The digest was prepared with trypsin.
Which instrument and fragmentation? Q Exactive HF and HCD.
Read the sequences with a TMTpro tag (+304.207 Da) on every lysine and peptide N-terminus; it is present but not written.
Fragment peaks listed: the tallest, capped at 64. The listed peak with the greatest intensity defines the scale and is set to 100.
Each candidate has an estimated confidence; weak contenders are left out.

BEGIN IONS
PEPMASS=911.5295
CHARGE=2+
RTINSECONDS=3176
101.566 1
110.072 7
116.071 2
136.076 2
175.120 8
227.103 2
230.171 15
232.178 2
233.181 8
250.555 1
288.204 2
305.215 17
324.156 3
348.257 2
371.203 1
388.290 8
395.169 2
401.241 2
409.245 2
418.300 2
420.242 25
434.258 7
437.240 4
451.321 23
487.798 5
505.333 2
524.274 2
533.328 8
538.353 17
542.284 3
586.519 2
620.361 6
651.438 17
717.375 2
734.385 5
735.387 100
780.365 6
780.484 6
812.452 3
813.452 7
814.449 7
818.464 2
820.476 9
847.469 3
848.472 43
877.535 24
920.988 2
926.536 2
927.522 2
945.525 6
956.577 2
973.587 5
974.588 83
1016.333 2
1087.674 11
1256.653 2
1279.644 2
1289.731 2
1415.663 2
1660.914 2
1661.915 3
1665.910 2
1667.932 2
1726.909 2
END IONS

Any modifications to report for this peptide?
No.

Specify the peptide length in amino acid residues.
11 residues long.

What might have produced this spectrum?
DISDLPPELSK
Probability: 99%

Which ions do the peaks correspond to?
227.103: internal PE, 305.215: tag ion, 324.156: internal PPE, 420.242: b(1), 437.240: internal LPPE, 451.321: y(1), 487.798: y(6)(2+), 505.333: a(2), 524.274: internal PPELS, 533.328: b(2), 538.353: y(2), 620.361: b(3), 651.438: y(3), 717.375: b(4)-18, 735.387: b(4), 780.484: y(4), 820.476: a(5), 848.472: b(5), 877.535: y(5), 927.522: b(6)-18, 945.525: b(6), 956.577: y(6)-18, 974.588: y(6), 1087.674: y(7), 1289.731: y(9)

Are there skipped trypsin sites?
No, none.

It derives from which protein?
Leucine-rich repeat-containing protein 39 (Lrrc39, Q8BGI7), residues 164 to 174.

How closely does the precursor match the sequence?
Calc. m/z 911.5263, error +3.5 ppm.

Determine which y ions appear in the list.
y1, y2, y3, y4, y5, y6, y7 and y9.